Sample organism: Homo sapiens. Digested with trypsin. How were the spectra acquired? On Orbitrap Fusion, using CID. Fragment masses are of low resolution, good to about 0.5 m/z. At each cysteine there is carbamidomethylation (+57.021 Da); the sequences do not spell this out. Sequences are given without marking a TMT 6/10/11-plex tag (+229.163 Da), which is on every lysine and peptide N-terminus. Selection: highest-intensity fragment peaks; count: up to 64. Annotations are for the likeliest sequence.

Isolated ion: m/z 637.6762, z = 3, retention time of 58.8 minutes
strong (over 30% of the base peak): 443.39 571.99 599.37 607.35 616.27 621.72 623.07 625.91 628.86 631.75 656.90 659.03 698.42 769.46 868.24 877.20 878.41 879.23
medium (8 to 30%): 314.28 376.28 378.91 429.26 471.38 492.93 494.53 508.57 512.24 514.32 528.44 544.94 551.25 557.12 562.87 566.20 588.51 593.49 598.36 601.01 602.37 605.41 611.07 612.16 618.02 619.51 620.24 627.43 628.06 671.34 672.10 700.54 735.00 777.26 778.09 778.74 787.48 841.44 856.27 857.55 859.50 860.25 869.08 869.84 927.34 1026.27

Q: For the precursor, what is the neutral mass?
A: First m/z − 1.00728, then × 3: 1910.007 Da.

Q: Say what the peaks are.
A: y4+ = 512.24; y5+ = 599.37; y6+ = 698.42; y7+ = 769.46; b2+ = 471.38; b3+ = 627.43; b3++ = 314.28; b4++ = 378.91; b6++ = 492.93; b7++ = 528.44; b8++ = 571.99; b9++ = 607.35; b10++ = 656.90; b11++ = 700.54; b13++ = 787.48; b8-H2O++ = 562.87; a5+ = 857.55; a2+ or b5++ = 443.39; precursor-H2O+++ = 631.75

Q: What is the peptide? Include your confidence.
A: QIREEVASAVSSSYR
Confidence: 99%

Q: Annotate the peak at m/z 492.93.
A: That peak, m/z 492.93, is b6++: the first 6 residues (QIREEV), charge 2+.